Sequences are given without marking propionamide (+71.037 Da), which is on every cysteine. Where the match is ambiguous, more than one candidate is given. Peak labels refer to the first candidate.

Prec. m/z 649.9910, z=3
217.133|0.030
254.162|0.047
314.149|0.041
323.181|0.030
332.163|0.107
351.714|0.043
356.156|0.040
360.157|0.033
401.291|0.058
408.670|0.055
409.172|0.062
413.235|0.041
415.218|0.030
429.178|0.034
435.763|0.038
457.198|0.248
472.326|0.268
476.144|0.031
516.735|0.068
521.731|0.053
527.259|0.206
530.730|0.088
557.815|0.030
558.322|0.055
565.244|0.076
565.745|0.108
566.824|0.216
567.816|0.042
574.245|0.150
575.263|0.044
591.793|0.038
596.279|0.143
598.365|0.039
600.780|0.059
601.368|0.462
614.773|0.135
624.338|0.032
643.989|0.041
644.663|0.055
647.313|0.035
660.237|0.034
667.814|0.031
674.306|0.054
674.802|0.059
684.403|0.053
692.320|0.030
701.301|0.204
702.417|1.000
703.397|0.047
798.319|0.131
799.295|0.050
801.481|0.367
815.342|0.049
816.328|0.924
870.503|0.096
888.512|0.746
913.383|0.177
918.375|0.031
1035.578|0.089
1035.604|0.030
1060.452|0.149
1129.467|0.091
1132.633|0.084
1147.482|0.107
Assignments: 401.29 (y3+), 472.33 (y4+), 601.37 (y5+), 702.42 (y6+), 351.71 (y6++), 801.48 (y7+), 888.51 (y8+), 1035.58 (y9+), 1132.63 (y10+), 566.82 (y10++), 624.34 (y11++), 254.16 (b2+), 527.26 (b5+), 701.30 (b6+), 816.33 (b7+), 408.67 (b7++), 913.38 (b8+), 457.20 (b8++), 1060.45 (b9+), 530.73 (b9++), 1147.48 (b10+), 574.25 (b10++), 674.31 (b12++), 684.40 (y6-H2O+), 870.50 (y8-H2O+), 435.76 (y8-H2O++), 557.82 (y10-H2O++), 323.18 (b3-H2O+), 798.32 (b7-H2O+), 799.30 (b7-NH3+), 521.73 (b9-H2O++), 1129.47 (b10-H2O+), 565.24 (b10-H2O++), 614.77 (b11-H2O++), 643.99 (p-H2O+++), 314.15 (internal-PFS-H2O), 332.16 (internal-PFS), 360.16 (internal-DPF), 415.22 (internal-TEAL), 476.14 (internal-AN[+0.9840]CD), 674.80 (b12++ M+1)
Likeliest peptide: RPSAN[+0.9840]CDPFSVTEALIR
Confidence in the match: 95%
Other candidates: -
Modified residues: deamidation on N5 | Precursor mass error: -0.4 ppm | Matched intensity: 86% | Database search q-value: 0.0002 | Source protein: Glutamine synthetase (GLUL, P15104) | Location: 341-357 | Order taken from the database: R1-P2, S3-N5, L15-R17

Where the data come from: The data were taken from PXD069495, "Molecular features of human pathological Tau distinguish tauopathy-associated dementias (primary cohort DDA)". The biological source of the sample is Homo sapiens. The sample: material: cerebral cortex; clinical group: chronic traumatic encephalopathy; extract: sarkosyl-insoluble fraction. For digestion, trypsin was used. MS used: timsTOF Pro.